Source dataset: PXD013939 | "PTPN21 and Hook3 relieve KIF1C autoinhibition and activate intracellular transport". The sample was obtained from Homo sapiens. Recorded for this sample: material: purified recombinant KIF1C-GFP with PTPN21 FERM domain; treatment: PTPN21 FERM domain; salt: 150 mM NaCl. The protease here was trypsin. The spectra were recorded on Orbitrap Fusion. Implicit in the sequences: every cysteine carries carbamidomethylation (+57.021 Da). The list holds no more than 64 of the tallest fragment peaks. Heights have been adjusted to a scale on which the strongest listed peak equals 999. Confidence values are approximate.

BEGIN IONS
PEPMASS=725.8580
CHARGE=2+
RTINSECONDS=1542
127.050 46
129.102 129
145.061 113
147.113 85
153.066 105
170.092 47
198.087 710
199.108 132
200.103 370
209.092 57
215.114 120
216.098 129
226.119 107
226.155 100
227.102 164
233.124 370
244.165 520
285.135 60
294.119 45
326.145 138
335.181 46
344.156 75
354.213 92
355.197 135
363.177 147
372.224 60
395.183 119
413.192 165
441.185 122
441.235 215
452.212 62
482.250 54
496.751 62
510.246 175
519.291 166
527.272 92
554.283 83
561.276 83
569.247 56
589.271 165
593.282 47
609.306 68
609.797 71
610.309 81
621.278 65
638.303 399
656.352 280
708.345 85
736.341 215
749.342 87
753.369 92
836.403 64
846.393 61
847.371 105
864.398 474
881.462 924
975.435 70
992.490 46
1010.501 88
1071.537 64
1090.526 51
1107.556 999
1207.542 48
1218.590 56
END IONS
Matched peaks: 147.113 y1, 244.165 y2, 372.224 y3, 519.291 y4, 656.352 y5, 881.462 y7, 441.235 y7²⁺, 1010.501 y8, 1107.556 y9, 554.283 y9²⁺, 145.061 b2, 216.098 b3, 344.156 b4, 1207.542 b11, 129.102 y1-H2O, 226.155 y2-H2O, 354.213 y3-H2O, 355.197 y3-NH3, 992.490 y8-H2O, 496.751 y8-H2O²⁺, 1090.526 y9-NH3, 1218.590 y10-NH3, 609.306 y10-H2O²⁺, 609.797 y10-NH3²⁺, 127.050 b2-H2O, 198.087 b3-H2O, 326.145 b4-H2O, 199.108 internal PE-CO, 200.103 internal AQ, 209.092 internal PE-H2O, 226.119 internal QP, 227.102 internal PE, 285.135 internal HF, 363.177 internal PQH, 413.192 internal QHF, 452.212 internal QPEP, 510.246 internal PQHF, 589.271 internal PEPQH, 638.303 internal PQHFQ, 736.341 internal PEPQHF
ID: GSAQPEPQHFQPK
Confidence in the match: 99%
Modifications: none
Formula: C64H95N19O20
Intensity explained: 75%
Bond coverage: 10 of 12
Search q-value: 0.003
Protein: Kinesin-like protein KIF1C (KIF1C, O43896)
Organism: Homo sapiens
Specificity: one end was not made by the enzyme